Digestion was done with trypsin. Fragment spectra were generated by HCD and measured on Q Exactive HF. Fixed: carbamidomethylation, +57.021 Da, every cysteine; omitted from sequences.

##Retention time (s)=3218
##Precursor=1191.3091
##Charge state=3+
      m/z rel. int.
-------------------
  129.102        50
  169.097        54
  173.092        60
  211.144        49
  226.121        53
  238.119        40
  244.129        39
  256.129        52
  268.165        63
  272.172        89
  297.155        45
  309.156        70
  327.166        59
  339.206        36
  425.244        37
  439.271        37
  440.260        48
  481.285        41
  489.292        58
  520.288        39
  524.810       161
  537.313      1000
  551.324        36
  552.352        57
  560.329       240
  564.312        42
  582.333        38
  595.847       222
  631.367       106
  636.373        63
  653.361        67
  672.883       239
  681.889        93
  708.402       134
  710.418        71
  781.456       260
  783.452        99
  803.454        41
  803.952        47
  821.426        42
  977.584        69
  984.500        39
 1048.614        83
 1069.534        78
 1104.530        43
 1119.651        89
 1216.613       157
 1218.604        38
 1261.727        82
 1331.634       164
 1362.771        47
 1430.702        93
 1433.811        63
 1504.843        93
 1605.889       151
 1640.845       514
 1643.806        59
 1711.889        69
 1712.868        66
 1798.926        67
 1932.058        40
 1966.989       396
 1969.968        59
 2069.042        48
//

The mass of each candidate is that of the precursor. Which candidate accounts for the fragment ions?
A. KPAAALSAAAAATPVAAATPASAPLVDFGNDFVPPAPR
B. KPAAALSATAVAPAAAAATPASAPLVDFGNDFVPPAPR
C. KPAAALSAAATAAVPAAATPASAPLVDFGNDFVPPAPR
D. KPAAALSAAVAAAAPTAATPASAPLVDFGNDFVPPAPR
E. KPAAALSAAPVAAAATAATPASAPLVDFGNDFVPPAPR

Select E (KPAAALSAAPVAAAATAATPASAPLVDFGNDFVPPAPR). The matched b and y ions number 24 for A, 23 for B, 24 for C, 26 for D and 33 for E.

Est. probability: 99%
Explained peaks: 272.172 is y2 | 440.260 is y4 | 537.313 is y5 | 636.373 is y6 | 783.452 is y7 | 1069.534 is y10 | 1216.613 is y11 | 1331.634 is y12 | 1430.702 is y13 | 1640.845 is y15 | 1711.889 is y16 | 1798.926 is y17 | 1966.989 is y19 | 439.271 is b5 | 552.352 is b6 | 710.418 is b8 | 781.456 is b9 | 977.584 is b11 | 489.292 is b11++ | 1048.614 is b12 | 524.810 is b12++ | 1119.651 is b13 | 560.329 is b13++ | 595.847 is b14++ | 1261.727 is b15 | 631.367 is b15++ | 1362.771 is b16 | 681.889 is b16++ | 1433.811 is b17 | 1504.843 is b18 | 1605.889 is b19 | 803.454 is b19++ | 1932.058 is b23 | 520.288 is y5-NH3 | 1218.604 is y25-NH3++ | 268.165 is b6-NH3++ | 551.324 is b13-H2O++ | 672.883 is b16-H2O++ | 708.402 is b17-H2O++ | 169.097 is internal PA | 173.092 is internal AT | 211.144 is internal PL | 238.119 is internal PAS-H2O | 244.129 is internal AAT | 256.129 is internal PAS | 327.166 is internal SAAP | 803.952 is b19++ M+1